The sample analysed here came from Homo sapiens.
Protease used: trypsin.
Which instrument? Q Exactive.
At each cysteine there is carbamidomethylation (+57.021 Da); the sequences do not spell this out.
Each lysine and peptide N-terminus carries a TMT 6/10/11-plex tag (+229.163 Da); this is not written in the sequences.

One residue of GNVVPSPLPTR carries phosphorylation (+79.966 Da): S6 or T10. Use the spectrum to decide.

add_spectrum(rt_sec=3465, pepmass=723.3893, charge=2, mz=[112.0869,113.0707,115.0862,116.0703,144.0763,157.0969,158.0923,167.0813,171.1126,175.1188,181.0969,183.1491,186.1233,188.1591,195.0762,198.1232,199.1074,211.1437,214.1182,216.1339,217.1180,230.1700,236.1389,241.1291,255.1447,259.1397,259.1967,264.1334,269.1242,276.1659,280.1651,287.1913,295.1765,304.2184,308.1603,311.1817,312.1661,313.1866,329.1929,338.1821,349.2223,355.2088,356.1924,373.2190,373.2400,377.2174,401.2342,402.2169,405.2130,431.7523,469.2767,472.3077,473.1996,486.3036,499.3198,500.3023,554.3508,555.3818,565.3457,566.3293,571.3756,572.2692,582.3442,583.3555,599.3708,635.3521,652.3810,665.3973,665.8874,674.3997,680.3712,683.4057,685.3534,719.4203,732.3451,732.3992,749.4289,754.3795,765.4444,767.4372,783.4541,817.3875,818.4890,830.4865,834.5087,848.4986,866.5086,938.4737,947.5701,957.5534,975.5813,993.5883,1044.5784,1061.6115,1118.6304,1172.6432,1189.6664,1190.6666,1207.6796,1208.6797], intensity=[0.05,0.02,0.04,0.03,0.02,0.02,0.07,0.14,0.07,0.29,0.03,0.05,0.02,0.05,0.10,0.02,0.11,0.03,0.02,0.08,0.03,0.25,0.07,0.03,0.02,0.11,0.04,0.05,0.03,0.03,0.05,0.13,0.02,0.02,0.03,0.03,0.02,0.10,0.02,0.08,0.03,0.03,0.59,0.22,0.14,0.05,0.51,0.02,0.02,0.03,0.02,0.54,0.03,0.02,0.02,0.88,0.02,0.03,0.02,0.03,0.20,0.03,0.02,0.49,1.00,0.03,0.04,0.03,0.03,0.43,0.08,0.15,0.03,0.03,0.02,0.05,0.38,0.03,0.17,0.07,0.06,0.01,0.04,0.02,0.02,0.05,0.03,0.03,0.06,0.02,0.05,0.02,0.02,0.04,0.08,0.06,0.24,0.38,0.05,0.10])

Site assignment: S6 (GNVVPS(+79.97)PLPTR). The site that agrees with y2 at 276.1659, y3 at 373.2190 and y5 at 583.3555 is S6 and not T10.

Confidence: very strong
Fragment annotation:
175.1188,y1
276.1659,y2
373.2190,y3
486.3036,y4
583.3555,y5
287.1913,b1
401.2342,b2
500.3023,b3
599.3708,b4
158.0923,y1-NH3
259.1397,y2-NH3
355.2088,y3-H2O
356.1924,y3-NH3
469.2767,y4-NH3
565.3457,y5-H2O
566.3293,y5-NH3
652.3810,y6-H3PO4
732.3451,y6-H2O
749.4289,y7-H3PO4
848.4986,y8-H3PO4
947.5701,y9-H3PO4
1061.6115,y10-H3PO4
582.3442,b4-NH3
765.4444,b6-H3PO4
975.5813,b8-H3PO4
259.1967,a1
373.2400,a2
472.3077,a3
571.3756,a4
674.3997,p-H3PO4++
171.1126,internal PT-CO
181.0969,internal PT-H2O
183.1491,internal PL-CO
186.1233,internal NV-CO
199.1074,internal PT
211.1437,internal PL
214.1182,internal NV
313.1866,internal NVV
112.0869,immonium R-NH3
230.1700,intact tag